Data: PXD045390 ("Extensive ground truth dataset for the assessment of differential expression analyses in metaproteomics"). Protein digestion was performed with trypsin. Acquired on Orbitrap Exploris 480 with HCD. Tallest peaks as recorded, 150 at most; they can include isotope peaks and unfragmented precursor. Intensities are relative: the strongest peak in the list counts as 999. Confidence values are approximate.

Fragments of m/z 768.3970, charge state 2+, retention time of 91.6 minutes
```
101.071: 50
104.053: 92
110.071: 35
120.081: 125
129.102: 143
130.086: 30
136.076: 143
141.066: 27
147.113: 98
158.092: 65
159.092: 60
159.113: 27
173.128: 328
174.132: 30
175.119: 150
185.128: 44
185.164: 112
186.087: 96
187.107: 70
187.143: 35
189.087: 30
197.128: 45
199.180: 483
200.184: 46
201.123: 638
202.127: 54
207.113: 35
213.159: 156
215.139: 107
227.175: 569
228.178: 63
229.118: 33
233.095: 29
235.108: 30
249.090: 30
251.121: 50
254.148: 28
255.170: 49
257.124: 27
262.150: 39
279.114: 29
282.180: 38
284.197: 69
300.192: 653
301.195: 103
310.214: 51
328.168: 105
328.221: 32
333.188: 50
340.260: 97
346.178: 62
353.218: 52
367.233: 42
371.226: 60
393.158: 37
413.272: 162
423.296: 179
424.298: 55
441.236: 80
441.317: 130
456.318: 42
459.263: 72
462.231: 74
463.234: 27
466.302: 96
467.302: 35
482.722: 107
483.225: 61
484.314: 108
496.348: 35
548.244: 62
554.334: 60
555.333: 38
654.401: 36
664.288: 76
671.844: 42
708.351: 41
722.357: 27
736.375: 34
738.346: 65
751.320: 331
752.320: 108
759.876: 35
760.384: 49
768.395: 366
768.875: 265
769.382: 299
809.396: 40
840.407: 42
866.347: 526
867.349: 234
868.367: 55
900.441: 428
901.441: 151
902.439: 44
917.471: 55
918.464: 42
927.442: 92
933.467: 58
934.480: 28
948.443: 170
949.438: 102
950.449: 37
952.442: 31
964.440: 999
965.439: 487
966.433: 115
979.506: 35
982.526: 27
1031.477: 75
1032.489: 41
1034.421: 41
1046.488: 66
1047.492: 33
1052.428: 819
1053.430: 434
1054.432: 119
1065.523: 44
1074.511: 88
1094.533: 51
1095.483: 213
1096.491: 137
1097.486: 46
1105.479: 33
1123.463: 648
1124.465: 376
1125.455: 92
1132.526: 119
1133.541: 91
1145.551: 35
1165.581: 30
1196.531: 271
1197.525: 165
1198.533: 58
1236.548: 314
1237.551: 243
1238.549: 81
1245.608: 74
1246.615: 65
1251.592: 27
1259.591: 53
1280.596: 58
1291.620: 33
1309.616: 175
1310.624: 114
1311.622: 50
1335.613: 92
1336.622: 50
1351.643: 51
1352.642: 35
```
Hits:
- LILTMPETM(+15.99)SVER (99%)
Precursor mass error: +3.9 ppm
Intensity explained: 36%
Ions assigned: Imm-M 104.05 | y1-NH3 158.09 | y1 175.12 | a2 199.18 | a2 isotope 200.18 | b2 227.18 | b2 isotope 228.18 | ILT-H2O internal 310.21 | LTM-H2O internal 328.17 | ILT internal 328.22 | b3 340.26 | LTM internal 346.18 | b4-H2O 423.30 | b4-H2O isotope 424.30 | ILTM internal 459.26 | y8^2+ 482.72 | y8^2+ isotope 483.23 | y9^2+ 548.24 | b5-H2O 554.33 | b5-H2O isotope 555.33 | y6 738.35 | prec-NH3^2+ 759.88 | prec-NH3^2+ isotope 760.38 | prec^2+ 768.40 | y8-CH4SO 900.44 | y8-CH4SO isotope 901.44 | y8-CH4SO 2nd isotope 902.44 | y8 964.44 | y8 isotope 965.44 | b9-CH4SO 982.53 | y9-CH4SO 1031.48 | y9-CH4SO isotope 1032.49 | y9 1095.48 | y9 isotope 1096.49 | y9 2nd isotope 1097.49 | y10-CH4SO 1132.53 | y10 1196.53 | y10 isotope 1197.53 | y10 2nd isotope 1198.53 | y11-CH4SO 1245.61 | y11-CH4SO isotope 1246.62 | y11 1309.62 | y11 isotope 1310.62 | y11 2nd isotope 1311.62
Likely co-fragmented peptide: SIVLAWDSSDEASR [z=2] - b2 201.12 | y2 262.15 | b3 300.19 | y3 333.19 | y4 462.23 | b5 484.31 | y6 664.29 | y7 751.32 | y8 866.35 | y9 1052.43 | b10 1074.51 | y10 1123.46 | y11 1236.55 | y12 1335.61